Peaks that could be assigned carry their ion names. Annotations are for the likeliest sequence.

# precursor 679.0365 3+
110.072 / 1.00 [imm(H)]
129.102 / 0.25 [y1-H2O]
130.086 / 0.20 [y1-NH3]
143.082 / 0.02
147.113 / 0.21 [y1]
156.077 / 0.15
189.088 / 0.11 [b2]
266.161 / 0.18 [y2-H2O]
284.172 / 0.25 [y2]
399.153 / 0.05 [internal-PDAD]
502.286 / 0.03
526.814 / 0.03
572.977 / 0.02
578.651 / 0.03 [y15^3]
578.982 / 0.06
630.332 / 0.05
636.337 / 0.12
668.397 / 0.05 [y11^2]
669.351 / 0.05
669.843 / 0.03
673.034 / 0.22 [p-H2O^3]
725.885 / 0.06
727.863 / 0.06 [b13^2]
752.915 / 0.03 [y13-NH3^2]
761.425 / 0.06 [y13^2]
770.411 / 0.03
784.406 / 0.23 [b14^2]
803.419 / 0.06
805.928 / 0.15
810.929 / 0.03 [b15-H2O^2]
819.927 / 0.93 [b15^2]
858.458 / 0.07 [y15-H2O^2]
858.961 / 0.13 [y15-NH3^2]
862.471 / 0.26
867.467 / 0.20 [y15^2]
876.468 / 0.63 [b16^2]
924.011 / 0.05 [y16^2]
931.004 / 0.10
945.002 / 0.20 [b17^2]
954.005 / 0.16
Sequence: STLPDADREREAILAIHK
Confidence: 99%
Mods: none
Molecular formula: C87H147N27O29
Explained intensity: 79%
Source protein: Alpha-actinin-4 (ACTN4, O43707)
Species: Homo sapiens
Observed mass: 2034.088 Da
Residues the ladder does not order: S1-T2, P4-D5, A6-D7, R8-I13

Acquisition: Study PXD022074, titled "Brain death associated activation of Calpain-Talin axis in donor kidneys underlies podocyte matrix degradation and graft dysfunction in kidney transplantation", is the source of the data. organism=Homo sapiens. Enzymatic digestion was performed using trypsin. What were the spectra measured on? Q Exactive HF.